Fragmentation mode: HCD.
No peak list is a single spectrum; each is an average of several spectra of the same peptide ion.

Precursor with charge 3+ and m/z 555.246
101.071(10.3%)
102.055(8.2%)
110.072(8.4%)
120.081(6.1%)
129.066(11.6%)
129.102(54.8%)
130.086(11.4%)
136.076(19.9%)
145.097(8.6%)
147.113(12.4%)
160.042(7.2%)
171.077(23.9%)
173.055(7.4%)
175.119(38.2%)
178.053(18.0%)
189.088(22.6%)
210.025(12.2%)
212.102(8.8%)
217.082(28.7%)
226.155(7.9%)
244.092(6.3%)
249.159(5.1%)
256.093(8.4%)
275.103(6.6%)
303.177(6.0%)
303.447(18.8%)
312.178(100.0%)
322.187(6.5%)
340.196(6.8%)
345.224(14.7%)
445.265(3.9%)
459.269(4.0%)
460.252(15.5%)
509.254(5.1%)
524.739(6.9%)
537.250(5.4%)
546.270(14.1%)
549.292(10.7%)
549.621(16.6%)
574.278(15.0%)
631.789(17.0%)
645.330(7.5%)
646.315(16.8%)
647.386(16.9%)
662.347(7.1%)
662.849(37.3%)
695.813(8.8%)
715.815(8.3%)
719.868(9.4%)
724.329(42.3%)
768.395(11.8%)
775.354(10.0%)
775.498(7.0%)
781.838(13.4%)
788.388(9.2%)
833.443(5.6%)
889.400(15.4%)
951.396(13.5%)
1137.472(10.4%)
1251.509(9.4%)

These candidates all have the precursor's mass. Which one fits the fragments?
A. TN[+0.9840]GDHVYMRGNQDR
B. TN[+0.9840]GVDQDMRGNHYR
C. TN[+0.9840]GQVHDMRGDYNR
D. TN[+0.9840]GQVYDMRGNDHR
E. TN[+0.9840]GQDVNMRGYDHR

E

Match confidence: high, 99%
Fragment annotation:
312.178,y2
724.329,y12^2+
175.119,y1
217.082,b2
189.088,a2
136.076,immonium Y
631.789,y10^2+
574.278,y9^2+
781.838,y13^2+
101.071,immonium Q
695.813,y11^2+
256.093,b3-18
110.072,immonium H
715.815,y12-17^2+
524.739,y8^2+